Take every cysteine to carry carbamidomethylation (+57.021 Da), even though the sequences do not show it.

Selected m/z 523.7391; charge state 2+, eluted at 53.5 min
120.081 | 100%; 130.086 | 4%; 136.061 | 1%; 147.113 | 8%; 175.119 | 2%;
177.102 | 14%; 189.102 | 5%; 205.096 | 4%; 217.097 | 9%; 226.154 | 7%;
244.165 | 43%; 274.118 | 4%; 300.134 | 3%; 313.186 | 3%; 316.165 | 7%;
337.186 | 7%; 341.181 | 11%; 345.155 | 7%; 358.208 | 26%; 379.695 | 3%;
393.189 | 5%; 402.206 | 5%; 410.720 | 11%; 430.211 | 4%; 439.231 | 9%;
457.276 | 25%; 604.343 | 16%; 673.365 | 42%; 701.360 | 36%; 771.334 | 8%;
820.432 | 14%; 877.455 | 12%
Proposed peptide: AGFS(+79.97)FVNPK [secure, 99%]
Mods: phosphorylation on S4 | Formula: C46H68N11O15P | Calculated monoisotopic mass: 1045.4634 Da | Precursor error: +0.2 ppm | Bond coverage: 6 of 8 | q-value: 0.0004 | Source protein: Protein kinase C delta type (PRKCD, Q05655) | Position in protein: 661-669 | Species: Homo sapiens
Explained peaks:
147.11: y1
244.17: y2
358.21: y3
457.28: y4
604.34: y5
771.33: y6
130.09: y1-NH3
226.15: y2-H2O
341.18: y3-NH3
673.37: y6-H3PO4
337.19: y6-H3PO4++
820.43: y7-H3PO4
410.72: y7-H3PO4++
877.46: y8-H3PO4
439.23: y8-H3PO4++
345.16: b4-H3PO4
177.10: int(GF-CO)
205.10: int(GF)
120.08: immonium F

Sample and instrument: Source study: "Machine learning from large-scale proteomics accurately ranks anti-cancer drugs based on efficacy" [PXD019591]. Species of origin: Homo sapiens. Sample details: material: cancer cell line. Proteolysis was carried out with trypsin. Measured on Q Exactive Plus.